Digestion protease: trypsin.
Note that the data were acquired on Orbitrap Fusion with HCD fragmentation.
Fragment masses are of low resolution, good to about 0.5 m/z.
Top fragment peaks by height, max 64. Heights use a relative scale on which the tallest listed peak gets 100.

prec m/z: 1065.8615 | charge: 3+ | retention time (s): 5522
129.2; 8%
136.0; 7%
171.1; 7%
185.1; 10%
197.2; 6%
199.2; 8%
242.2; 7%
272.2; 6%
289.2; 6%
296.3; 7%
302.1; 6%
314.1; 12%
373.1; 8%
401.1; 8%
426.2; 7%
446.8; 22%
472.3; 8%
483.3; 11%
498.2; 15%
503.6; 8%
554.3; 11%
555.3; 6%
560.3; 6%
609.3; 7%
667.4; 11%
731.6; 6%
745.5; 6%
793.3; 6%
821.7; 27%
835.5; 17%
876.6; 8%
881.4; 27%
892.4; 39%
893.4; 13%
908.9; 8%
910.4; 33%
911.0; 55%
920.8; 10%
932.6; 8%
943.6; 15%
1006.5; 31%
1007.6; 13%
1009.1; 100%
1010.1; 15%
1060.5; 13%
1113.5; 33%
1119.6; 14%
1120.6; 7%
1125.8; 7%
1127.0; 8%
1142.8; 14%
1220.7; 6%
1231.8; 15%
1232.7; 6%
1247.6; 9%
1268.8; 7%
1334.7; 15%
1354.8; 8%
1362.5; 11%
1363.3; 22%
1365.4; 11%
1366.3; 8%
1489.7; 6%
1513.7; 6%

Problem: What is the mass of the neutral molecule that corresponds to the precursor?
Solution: By the relation M = (m/z − 1.00728) × 3, M is 3194.563 Da.

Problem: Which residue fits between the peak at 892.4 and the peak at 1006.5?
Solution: That is a gap of 114.1, so it matches asparagine (N) (residue mass 114.0).

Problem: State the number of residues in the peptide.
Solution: Residue count: 29.

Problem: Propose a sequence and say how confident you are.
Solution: VADDAPLMERVEYMLQSQINPQLAGHGGR (99%)

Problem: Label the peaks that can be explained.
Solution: imm. Y 136.0, b2 171.1, y5^2 242.2, y3-NH3 272.2, y3 289.2, a4 373.1, b4 401.1, y4 426.2, y9^2 446.8, b5 472.3, y5 483.3, y6 554.3, y11^2 560.3, y7 667.4, b13^2 745.5, y23^3 876.6, y9 892.4, y9+i 893.4, y24^3 908.9, y10 1006.5, y10+i 1007.6, y27^3 1009.1, y11 1119.6, y11+i 1120.6, y12 1247.6, y13 1334.7, y24^2 1362.5, b13 1489.7, y27^2 1513.7

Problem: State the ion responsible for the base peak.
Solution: It is y27^3 at m/z 1009.1: the last 27 residues (DDAPLMERVEYMLQSQINPQLAGHGGR), charge 3+.

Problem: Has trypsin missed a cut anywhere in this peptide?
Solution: 1 altogether: after R10.

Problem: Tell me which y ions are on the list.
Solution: y3, y4, y5, y6, y7, y9, y10, y11, y12, y13, y23, y24 and y27.